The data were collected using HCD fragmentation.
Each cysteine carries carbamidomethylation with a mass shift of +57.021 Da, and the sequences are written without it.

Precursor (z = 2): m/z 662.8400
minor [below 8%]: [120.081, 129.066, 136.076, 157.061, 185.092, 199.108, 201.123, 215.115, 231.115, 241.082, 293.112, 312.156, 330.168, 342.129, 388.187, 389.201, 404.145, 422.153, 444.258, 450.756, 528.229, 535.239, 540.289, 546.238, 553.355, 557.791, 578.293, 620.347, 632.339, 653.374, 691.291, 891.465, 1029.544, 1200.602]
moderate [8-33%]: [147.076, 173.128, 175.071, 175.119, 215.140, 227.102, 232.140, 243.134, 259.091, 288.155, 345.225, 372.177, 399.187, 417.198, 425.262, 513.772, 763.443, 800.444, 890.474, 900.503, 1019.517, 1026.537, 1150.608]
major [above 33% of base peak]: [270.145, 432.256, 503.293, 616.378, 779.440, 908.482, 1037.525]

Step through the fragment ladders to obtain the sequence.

In neutral form, the 2+ precursor at m/z 662.8400 has a mass of 1323.665 Da.

Here is the y series, read from the C-terminus and starting from water plus a proton (19.018):
y1 175.119: +156.101 = R
y2 232.140: +57.021 = G
y3 345.225: +113.085 = L/I
y4 432.256: +87.031 = S
y5 503.293: +71.037 = A
y6 616.378: +113.085 = L/I
y7 779.440: +163.062 = Y
y8 908.482: +129.042 = E
y9 1037.525: +129.043 = E
y10 1150.608: +113.083 = L/I
From the end of the y ladder to the whole peptide (MH+): 174.06 = possibly S + S

b series, read from the N-terminus, beginning at a proton (1.007):
b2 175.071: +174.064 = possibly S + S
b3 288.155: +113.084 = L/I
b4 417.198: +129.043 = E
b5 546.238: +129.040 = E

What the steps support is [174.064]LEEYLASLGR; they leave the rest open. Read L as L or I.

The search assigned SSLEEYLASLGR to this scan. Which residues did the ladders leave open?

Gap 174.064 -> SS (174.064)
Whole peptide: calculated 1323.667 Da, measured 1323.665.

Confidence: secure
Peaks accounted for: 908.482 y8 | 779.440 y7 | 503.293 y5 | 616.378 y6 | 1037.525 y9 | 432.256 y4 | 270.145 b3-H2O | 243.134 internal-LE | 175.119 y1 | 232.140 y2 | 1019.517 y9-H2O | 372.177 internal-LEE | 345.225 y3 | 1150.608 y10 | 259.091 internal-EE | 215.140 internal-LE-CO | 175.071 b2 | 417.198 b4 | 890.474 y8-H2O | 288.155 b3 | 147.076 a2 | 399.187 b4-H2O | 173.128 internal-SL-CO | 136.076 immonium Y | 528.229 b5-H2O | 546.238 b5 | 201.123 internal-SL | 422.153 internal-EEY | 404.145 internal-EEY-H2O | 157.061 b2-H2O | 535.239 internal-LEEY | 241.082 internal-EE-H2O | 691.291 b6-H2O | 215.115 y2-NH3 | 389.201 a4 | 312.156 internal-SLE-H2O | 293.112 internal-EY | 330.168 internal-SLE